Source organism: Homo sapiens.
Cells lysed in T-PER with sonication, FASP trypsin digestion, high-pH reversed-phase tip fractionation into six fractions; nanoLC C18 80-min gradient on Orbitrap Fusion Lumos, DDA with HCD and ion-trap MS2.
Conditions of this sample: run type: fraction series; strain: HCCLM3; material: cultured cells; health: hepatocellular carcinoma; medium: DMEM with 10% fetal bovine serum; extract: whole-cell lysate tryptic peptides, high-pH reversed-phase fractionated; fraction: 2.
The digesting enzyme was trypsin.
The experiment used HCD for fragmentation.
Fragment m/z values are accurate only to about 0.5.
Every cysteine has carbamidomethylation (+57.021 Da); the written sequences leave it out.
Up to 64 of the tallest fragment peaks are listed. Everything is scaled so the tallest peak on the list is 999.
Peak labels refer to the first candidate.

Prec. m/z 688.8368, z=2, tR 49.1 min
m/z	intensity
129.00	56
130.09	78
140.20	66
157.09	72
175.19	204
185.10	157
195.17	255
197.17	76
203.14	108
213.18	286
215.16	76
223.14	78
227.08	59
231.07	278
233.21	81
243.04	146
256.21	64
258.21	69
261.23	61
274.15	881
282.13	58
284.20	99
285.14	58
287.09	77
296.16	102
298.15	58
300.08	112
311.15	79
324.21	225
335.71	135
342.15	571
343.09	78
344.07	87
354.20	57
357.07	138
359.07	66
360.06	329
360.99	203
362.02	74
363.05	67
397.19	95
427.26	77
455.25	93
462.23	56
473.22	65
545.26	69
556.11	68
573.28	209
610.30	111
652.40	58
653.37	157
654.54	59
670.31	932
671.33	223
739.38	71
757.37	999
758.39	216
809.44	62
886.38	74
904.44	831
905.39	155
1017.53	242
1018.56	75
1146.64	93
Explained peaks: y_1-H2O at 157.09, y_1 at 175.19, a_2 at 203.14, b_2-H2O at 213.18, b_2 at 231.07, y_2-H2O at 256.21, y_2 at 274.15, y_6(2+) at 335.71, b_3-H2O at 342.15, b_3 at 360.06, b_4-H2O at 455.25, b_4 at 473.22, y_5 at 573.28, y_6-H2O at 652.40, y_6-NH3 at 653.37, y_6-NH3+i at 654.54, y_6 at 670.31, y_6+i at 671.33, y_7-H2O at 739.38, y_7 at 757.37, y_7+i at 758.39, y_8-H2O at 886.38, y_8 at 904.44, y_8+i at 905.39, y_9 at 1017.53, y_9+i at 1018.56, y_10 at 1146.64
Leading candidate: ETELFSPPSDVR (near certain)
Modifications: none
Formula: C60H93N15O22
Monoisotopic mass: 1375.6620 Da
Cleavages seen: 8 of 11
Neutral mass: 1375.659 Da
Residues the ladder does not order: E1-T2, P8-D10